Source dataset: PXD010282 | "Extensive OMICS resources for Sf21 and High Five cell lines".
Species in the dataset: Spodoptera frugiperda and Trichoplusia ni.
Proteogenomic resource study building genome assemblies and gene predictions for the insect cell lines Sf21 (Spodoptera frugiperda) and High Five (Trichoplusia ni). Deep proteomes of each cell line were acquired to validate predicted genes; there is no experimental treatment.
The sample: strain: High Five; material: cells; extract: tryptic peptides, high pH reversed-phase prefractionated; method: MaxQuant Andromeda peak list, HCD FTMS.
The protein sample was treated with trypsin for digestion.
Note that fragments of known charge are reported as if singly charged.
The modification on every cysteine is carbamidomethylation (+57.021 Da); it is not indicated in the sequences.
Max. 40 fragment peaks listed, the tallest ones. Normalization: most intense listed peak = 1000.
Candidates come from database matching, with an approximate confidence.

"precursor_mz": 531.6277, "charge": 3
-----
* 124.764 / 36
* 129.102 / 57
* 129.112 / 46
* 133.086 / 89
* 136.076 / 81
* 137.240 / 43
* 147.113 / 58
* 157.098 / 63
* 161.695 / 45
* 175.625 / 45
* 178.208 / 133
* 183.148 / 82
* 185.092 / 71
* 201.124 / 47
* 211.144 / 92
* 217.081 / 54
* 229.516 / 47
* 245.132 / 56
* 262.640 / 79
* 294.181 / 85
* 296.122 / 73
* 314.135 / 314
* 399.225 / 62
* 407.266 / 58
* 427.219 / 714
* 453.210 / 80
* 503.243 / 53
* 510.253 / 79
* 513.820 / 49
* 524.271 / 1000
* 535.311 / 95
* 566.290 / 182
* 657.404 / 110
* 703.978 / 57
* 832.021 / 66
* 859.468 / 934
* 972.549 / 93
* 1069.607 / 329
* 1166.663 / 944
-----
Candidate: PSELPPLSDLHLFK
Match probability: 0.99
Other contenders: nothing close
Bonds covered: 10 of 13
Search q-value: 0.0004
Neutral mass: 1591.861 Da
Ions assigned: 129.10 y1-H2O+, 147.11 y1+, 157.10 a2+, 183.15 LP-CO internal, 185.09 b2+, 201.12 LS internal, 211.14 LP internal, 217.08 SE internal, 294.18 y2+, 296.12 b3-H2O+, 314.14 b3+, 399.23 a4+, 407.27 y3+, 427.22 b4+, 453.21 SDLH internal, 510.25 PPLSD internal, 524.27 b5+, 535.31 y9++, 657.40 y5+, 859.47 y7+, 972.55 y8+, 1069.61 y9+, 1166.66 y10+